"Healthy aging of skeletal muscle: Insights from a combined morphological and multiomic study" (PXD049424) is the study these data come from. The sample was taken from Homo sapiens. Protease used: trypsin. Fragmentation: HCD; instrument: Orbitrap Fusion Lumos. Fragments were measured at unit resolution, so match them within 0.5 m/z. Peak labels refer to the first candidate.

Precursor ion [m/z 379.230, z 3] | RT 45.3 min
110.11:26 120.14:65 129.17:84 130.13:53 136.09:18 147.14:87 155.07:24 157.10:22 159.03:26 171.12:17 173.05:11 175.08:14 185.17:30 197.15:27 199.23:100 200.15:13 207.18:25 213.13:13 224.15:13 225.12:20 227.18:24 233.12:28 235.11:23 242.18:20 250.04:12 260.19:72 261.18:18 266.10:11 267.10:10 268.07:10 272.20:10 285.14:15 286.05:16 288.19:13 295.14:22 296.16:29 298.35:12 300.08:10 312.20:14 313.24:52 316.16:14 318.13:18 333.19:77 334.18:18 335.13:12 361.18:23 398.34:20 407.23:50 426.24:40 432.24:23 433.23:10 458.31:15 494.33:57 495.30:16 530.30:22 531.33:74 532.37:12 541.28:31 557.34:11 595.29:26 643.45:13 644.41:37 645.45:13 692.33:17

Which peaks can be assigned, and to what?
120.14 Imm-F | 129.17 y1-H2O | 147.14 y1 | 157.10 b3²⁺ | 224.15 b2-H2O | 225.12 b2-NH3 | 242.18 b2 | 260.19 y2 | 296.16 b3-NH3 | 298.35 y5²⁺ | 313.24 b3 | 398.34 a4 | 407.23 y3 | 426.24 b4 | 494.33 y4 | 541.28 b5 | 595.29 y5

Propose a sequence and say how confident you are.
KLALDTSFLK
Reliability: almost certain, 99%
Other candidates: none close

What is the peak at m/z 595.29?
The signal at m/z 595.29 corresponds to y5, namely the last 5 residues (TSFLK), charge 1+.

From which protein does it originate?
Leiomodin-3 (LMOD3, Q0VAK6), residues 220 to 229.